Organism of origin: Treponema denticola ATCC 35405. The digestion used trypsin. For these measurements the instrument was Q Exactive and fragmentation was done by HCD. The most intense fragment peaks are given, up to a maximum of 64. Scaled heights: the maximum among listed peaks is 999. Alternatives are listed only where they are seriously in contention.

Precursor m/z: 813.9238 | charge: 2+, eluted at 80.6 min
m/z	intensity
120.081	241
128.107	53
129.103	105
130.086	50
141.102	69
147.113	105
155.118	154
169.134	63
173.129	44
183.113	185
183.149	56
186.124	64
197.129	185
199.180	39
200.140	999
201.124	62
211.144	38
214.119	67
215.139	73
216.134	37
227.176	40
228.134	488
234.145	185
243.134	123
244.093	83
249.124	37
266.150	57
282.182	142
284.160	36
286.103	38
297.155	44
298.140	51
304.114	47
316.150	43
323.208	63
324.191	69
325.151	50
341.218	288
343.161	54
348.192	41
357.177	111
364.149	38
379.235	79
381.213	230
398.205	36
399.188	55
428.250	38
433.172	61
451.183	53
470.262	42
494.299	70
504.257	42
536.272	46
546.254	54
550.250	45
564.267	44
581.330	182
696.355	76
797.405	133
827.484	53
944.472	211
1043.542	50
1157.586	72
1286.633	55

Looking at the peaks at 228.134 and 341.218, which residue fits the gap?
The gap equals 113.084 and corresponds to leucine or isoleucine (L/I), which has a residue mass of 113.084.

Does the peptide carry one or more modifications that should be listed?
No modification to report.

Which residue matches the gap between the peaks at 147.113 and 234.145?
gap=87.032; residue=serine (S); residue mass=87.032

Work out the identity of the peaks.
147.113 y_1 +K
234.145 y_2 +S
381.213 y_3 +F
494.299 y_4 +L
581.330 y_5 +S
696.355 y_6 +D
797.405 y_7 +T
944.472 y_8 +F
1043.542 y_9 +V
1157.586 y_10 +N
1286.633 y_11 +E
228.134 b_2 +NL
341.218 b_3 +L
470.262 b_4 +E
129.103 y_1-H2O
130.086 y_1-NH3
216.134 y_2-H2O
323.208 b_3-H2O
324.191 b_3-NH3
200.140 a_2
173.129 internal SL-CO
183.113 internal SL-H2O
186.124 internal NV-CO
199.180 internal LL-CO
201.124 internal SL
214.119 internal NV
215.139 internal LE-CO
227.176 internal LL
243.134 internal LE
244.093 internal EN
249.124 internal FT
286.103 internal TDS-H2O
298.140 internal DSL-H2O
304.114 internal TDS
316.150 internal DSL
325.151 internal ENV-H2O
343.161 internal ENV
348.192 internal VFT
357.177 internal LEN
364.149 internal FTD
451.183 internal FTDS
120.081 imm(F)

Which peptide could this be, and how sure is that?
NLLENVFTDSLFSK
P(correct): 99%
Next best: -

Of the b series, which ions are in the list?
b2, b3 and b4.

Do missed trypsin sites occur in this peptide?
No, none.

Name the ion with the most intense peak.
What appears at m/z 200.140 is a_2, namely the first 2 residues (NL), charge 1+, minus CO.